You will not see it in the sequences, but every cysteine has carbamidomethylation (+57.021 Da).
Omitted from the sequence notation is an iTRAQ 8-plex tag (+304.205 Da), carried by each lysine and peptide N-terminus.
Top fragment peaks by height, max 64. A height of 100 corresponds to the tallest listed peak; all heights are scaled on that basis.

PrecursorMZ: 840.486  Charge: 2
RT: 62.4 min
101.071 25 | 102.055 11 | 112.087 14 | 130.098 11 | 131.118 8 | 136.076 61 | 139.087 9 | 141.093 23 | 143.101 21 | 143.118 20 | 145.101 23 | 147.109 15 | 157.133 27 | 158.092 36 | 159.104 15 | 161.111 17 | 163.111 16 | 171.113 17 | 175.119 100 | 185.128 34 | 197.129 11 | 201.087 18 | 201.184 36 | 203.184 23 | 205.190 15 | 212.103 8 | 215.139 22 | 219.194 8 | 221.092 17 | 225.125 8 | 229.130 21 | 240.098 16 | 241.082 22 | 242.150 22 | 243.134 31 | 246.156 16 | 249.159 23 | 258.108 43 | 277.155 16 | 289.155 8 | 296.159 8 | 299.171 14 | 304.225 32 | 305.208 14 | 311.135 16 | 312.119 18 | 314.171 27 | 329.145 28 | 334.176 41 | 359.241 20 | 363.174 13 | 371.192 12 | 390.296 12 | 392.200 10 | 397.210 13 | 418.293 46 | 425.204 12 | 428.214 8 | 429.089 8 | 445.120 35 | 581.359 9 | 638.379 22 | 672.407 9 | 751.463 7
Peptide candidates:
#1 LYGLQEALEIAR - confident, 99%
Mods: only the fixed ones; Chemical formula: C69[13C]7H126N19[15N]O22; Matched intensity: 44%; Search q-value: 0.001; Protein match: Transcription factor 20 (Tcf20, A0A8I5YBI4); Location: 1904-1915
Annotation: y1+ 175.119, imm(Y) 136.076, b1+ 418.293, internal YGL 334.176, y1-NH3+ 158.092, internal QEA 329.145, internal EAL 314.171, imm(Q) 101.071, b3+ 638.379, y2-NH3+ 229.130, y3+ 359.241, internal QEA-H2O 311.135, y2+ 246.156, whole tag 305.208, imm(R-NH3) 112.087, internal GLQ 299.171, internal LQE 371.192, a1+ 390.296, imm(E) 102.055, y6+ 672.407, b2+ 581.359, internal EAL-H2O 296.159, internal GLQE 428.214, b4+ 751.463

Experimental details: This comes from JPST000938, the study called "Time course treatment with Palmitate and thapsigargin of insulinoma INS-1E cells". Source organism: Rattus rattus. The sample: material: INS-1E insulinoma cells; strain: INS-1E. The digestion used trypsin. Precursors were fragmented using HCD; instrument: LTQ Orbitrap Velos.